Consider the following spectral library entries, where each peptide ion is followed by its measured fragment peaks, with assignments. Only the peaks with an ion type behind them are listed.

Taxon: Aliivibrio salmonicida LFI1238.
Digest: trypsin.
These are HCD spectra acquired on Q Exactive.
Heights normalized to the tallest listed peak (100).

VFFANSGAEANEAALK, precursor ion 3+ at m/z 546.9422
120.08; 100 immonium F / 129.10; 64 y1-18 / 130.09; 17 y1-17 / 147.11; 32 y1 / 219.15; 21 a2 / 247.14; 13 b2
260.20; 11 y2 / 315.13; 6 EAN internal / 331.23; 8 y3 / 386.17; 5 AEAN internal / 402.27; 8 y4 / 645.36; 10 y6
716.39; 15 y7 / 845.43; 6 y8
Estimated probability: 99%

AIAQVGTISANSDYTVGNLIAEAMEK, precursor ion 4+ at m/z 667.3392
185.13; 31 b2 / 256.17; 9 b3 / 258.15; 14 y2-18 / 271.14; 8 VGN internal / 272.12; 18 AEA internal / 276.16; 14 y2
285.16; 11 QVG internal / 341.22; 8 NLI internal / 384.22; 15 b4 / 407.20; 15 y3 / 478.23; 29 y4 / 483.29; 14 b5
607.28; 19 y5 / 623.35; 12 b7-18 / 641.36; 10 b7 / 678.31; 100 y6 / 736.43; 7 b8-18 / 791.40; 54 y7
904.48; 8 y8 / 1075.55; 24 y10
Estimated probability: 99%

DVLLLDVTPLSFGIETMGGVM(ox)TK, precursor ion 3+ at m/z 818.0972
171.11; 13 GI internal / 183.15; 17 PL-28 internal / 187.11; 49 a2 / 199.18; 18 LL-28 internal / 201.12; 10 VT internal / 211.14; 10 PL internal
214.12; 5 GGV internal / 215.10; 84 b2 / 215.14; 5 IE-28 internal / 227.18; 21 LL internal / 229.12; 5 LD internal / 243.13; 9 IE internal
248.16; 12 y2 / 280.17; 11 VTP-18 internal / 298.18; 11 VTP internal / 300.16; 6 GIE internal / 316.15; 10 DVT internal / 328.19; 100 b3
331.20; 11 y3-64 / 342.20; 17 LLD internal / 395.20; 19 y3 / 441.27; 37 b4 / 502.27; 4 PLSFG internal / 544.31; 20 y6-64
551.29; 6 y5 / 554.36; 11 b5 / 608.31; 30 y6 / 739.34; 17 y7 / 776.40; 13 y8-64 / 792.39; 13 y15^2+
840.39; 25 y8 / 905.45; 12 y9-64 / 969.44; 13 y9 / 1075.55; 4 y11-64 / 1139.55; 15 y11 / 1373.64; 5 y13
1583.79; 13 y15
Estimated probability: 99%